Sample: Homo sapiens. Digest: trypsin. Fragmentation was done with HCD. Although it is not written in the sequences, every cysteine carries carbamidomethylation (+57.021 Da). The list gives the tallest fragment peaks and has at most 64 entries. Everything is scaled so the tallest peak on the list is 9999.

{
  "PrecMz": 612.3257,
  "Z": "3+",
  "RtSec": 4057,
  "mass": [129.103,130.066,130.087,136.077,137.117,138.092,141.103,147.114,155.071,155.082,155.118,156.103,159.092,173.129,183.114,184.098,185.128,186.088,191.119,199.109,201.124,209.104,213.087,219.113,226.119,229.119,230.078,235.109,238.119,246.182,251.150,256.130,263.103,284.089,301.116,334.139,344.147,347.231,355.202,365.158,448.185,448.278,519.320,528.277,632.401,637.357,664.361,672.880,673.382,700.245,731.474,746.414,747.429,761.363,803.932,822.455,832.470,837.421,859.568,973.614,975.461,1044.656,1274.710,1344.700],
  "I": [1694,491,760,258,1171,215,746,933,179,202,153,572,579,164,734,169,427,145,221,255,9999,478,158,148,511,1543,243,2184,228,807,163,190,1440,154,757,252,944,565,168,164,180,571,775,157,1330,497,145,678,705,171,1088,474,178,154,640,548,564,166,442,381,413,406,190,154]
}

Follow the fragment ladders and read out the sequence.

The precursor appears at m/z 612.3257 with charge 3+; its neutral mass is 1833.955 Da.

With water plus a proton (19.018) as the starting point, the y ladder from the C-terminus reads:
y1 147.114: +128.096 = K
y2 246.182: +99.068 = V
y3 347.231: +101.049 = T
y4 448.278: +101.047 = T
y5 519.320: +71.042 = A
y6 632.401: +113.081 = L/I
y7 731.474: +99.073 = V
y8 859.568: +128.094 = K
y9 973.614: +114.046 = N
y10 1044.656: +71.042 = A
Last y -> MH+ (whole peptide): 790.31 = an unread stretch

Start at 1.007 (a proton) and follow the b series from the N-terminus:
b2 229.119: +228.112 = a gap that could be D + L/I, or E + V, or M + P
b3 344.147: +115.028 = D

The complement of y 1044.656 lies 447.17 from b 344.147: an unread stretch

What the steps support is [gap 228.112]D[gap 447.17]ANKVLATTVK; they leave the rest open. Leu and Ile weigh the same, so both are written L.

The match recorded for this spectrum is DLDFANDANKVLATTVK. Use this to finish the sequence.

- DL: calculated 228.111, observed 228.112
- FAND: calculated 447.175, observed 447.17
Whole peptide: calculated 1833.947 Da, measured 1833.955.

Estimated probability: 0.99
Assignments:
147.11  y1+
246.18  y2+
347.23  y3+
448.28  y4+
519.32  y5+
632.40  y6+
731.47  y7+
859.57  y8+
973.61  y9+
1044.66  y10+
637.36  y12++
672.88  y13++
746.41  y14++
803.93  y15++
229.12  b2+
344.15  b3+
129.10  y1-H2O+
130.09  y1-NH3+
664.36  y13-NH3++
201.12  a2+
185.13  internal LA
186.09  internal AN
191.12  internal FA-CO
219.11  internal FA
230.08  internal ND
235.11  internal DF-CO
263.10  internal DF
301.12  internal AND
334.14  internal DFA
448.19  internal DFAN
673.38  y13++ M+1